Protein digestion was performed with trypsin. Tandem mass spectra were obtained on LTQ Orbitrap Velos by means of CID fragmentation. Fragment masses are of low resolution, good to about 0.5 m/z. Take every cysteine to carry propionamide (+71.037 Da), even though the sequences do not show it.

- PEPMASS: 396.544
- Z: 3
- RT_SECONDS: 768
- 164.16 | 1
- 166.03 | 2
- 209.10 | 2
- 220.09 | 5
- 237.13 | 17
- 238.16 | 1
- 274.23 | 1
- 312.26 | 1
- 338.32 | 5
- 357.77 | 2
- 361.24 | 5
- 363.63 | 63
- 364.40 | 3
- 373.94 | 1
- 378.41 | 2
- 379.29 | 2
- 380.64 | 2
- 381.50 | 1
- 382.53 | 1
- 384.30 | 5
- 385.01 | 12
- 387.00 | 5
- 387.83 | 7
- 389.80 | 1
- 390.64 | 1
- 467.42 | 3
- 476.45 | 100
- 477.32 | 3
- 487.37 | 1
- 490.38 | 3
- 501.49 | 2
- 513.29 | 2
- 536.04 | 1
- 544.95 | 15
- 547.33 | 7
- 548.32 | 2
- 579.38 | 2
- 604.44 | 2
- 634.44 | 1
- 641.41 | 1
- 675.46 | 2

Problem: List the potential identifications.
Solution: VHFEKGESVR (99%)

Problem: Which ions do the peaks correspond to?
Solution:
y8 2+: 476.45
y9 3+: 363.63
b2: 237.13
y9 2+: 544.95
y5: 547.33
y3: 361.24
b3: 384.30
y6 2+: 338.32
y4: 490.38
y8-H2O 2+: 467.42
a2: 209.10
b4: 513.29
y6: 675.46
y5 iso1: 548.32
b5: 641.41

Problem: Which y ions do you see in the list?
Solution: y3, y4, y5, y6, y8 and y9.

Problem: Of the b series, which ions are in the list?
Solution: b2, b3, b4 and b5.

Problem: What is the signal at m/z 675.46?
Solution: m/z 675.46: y6, the last 6 residues (KGESVR), charge 1+.

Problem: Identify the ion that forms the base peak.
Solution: The ion observed at m/z 476.45 is y8 2+. It represents the last 8 residues (FEKGESVR), charge 2+.